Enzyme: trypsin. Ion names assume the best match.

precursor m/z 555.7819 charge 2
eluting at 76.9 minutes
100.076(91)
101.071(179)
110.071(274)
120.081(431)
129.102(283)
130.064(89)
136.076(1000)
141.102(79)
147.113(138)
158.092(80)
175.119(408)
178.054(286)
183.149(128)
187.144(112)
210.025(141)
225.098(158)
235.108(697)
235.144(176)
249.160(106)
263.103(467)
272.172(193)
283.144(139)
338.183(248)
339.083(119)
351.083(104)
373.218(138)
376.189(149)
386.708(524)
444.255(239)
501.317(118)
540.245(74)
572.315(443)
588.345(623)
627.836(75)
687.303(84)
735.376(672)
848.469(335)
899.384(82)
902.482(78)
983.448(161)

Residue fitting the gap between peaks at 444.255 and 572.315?
With a residue mass of 128.059, glutamine (Q) matches the gap of 128.060.

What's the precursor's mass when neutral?
1109.549 Da, which is the difference m/z − 1.00728 multiplied by 2.

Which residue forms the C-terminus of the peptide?
R = arginine.

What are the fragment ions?
175.119,y1
373.218,y3
444.255,y4
572.315,y5
735.376,y6
848.469,y7
263.103,b2
376.189,b3
158.092,y1-NH3
235.108,a2
101.071,Q immonium
120.081,F immonium
136.076,Y immonium

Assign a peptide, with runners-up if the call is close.
DFLYQAPTR
Conf.: 0.99

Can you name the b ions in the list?
b2 and b3.